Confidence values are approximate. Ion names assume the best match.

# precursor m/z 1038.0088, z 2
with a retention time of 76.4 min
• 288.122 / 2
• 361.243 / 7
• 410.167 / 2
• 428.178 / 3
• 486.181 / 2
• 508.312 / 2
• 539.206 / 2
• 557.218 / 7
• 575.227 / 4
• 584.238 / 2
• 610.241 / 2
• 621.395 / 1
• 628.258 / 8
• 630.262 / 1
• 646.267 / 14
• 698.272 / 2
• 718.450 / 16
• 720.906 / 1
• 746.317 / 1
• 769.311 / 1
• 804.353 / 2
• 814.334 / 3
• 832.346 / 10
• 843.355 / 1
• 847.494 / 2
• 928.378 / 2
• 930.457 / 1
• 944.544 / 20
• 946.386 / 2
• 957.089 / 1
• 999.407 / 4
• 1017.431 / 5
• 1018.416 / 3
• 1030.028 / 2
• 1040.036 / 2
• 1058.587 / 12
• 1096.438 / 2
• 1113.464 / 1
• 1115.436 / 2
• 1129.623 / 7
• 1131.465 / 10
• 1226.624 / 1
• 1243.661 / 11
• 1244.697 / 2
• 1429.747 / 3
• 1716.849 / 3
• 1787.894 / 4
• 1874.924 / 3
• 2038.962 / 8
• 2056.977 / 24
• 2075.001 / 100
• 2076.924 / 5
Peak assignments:
288.12  b3
361.24  y3
428.18  b5-H2O
508.31  y4
557.22  b6-H2O
575.23  b6
621.40  y5
628.26  b7-H2O
646.27  b7
718.45  y6
804.35  a8
814.33  b8-H2O
832.35  b8
847.49  y7
928.38  b9-H2O
944.54  y8
946.39  b9
999.41  b10-H2O
1017.43  b10
1058.59  y9
1113.46  b11-H2O
1129.62  y10
1131.47  b11
1243.66  y11
1429.75  y12
1716.85  y15
1787.89  y16
1874.92  y17
2075.00  precursor
Leading candidate: EASASEAWNANPEPLFTIK
Confidence in the match: near certain
Molecular formula: C93H139N23O31 | Error: +1.1 ppm | Share of listed intensity explained: 80% | Bonds covered: 14 of 18 | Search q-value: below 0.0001 | Protein match: Vitellogenin 3, phosvitinless isoform X1 (vtg3, A0A1S3T3I9) | Measured neutral mass: 2074.003 Da

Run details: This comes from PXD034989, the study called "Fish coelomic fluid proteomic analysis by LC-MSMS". Digestion of the proteins employed trypsin. MS/MS acquired on timsTOF Pro.